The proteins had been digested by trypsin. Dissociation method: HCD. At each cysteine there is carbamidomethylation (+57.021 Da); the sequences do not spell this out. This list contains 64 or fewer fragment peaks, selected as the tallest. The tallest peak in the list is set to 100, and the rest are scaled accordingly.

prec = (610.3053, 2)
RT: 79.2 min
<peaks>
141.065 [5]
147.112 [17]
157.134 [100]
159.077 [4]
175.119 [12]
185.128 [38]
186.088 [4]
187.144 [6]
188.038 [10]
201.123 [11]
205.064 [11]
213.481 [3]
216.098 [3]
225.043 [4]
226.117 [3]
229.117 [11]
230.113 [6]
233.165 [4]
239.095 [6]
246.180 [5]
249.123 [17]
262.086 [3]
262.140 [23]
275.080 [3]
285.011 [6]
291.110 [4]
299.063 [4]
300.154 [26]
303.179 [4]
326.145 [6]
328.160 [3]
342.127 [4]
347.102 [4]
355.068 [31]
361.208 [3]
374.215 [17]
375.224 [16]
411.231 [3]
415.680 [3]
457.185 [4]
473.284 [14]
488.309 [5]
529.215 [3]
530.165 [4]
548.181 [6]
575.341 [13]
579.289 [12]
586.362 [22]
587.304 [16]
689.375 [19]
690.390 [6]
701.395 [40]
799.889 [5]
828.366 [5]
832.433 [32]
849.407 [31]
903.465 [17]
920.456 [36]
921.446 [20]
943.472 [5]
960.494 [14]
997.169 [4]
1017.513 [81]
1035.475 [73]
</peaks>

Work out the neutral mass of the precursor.
The m/z less the proton mass (1.00728), all multiplied by 2, is 1218.596 Da.

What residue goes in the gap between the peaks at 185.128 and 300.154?
Difference 115.026, in line with aspartate (D) (residue mass 115.027).

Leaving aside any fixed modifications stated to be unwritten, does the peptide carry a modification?
Modifications to report: none.

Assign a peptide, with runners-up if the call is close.
ALDACNSLLDK, probability 0.99

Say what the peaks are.
147.11 [y1], 157.13 [a2], 185.13 [b2], 201.12 [internal SL], 229.12 [internal LD], 262.14 [y2], 275.08 [internal CN], 300.15 [b3], 347.10 [internal DAC], 375.22 [y3], 488.31 [y4], 575.34 [y5], 689.38 [y6], 828.37 [b8-NH3], 849.41 [y7], 920.46 [y8], 1035.48 [y9]

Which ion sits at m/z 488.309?
Ion y4 is the peak at m/z 488.309: the last 4 residues (LLDK), charge 1+.

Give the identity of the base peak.
At m/z 157.134: a2, corresponding to the first 2 residues (AL), charge 1+, minus CO.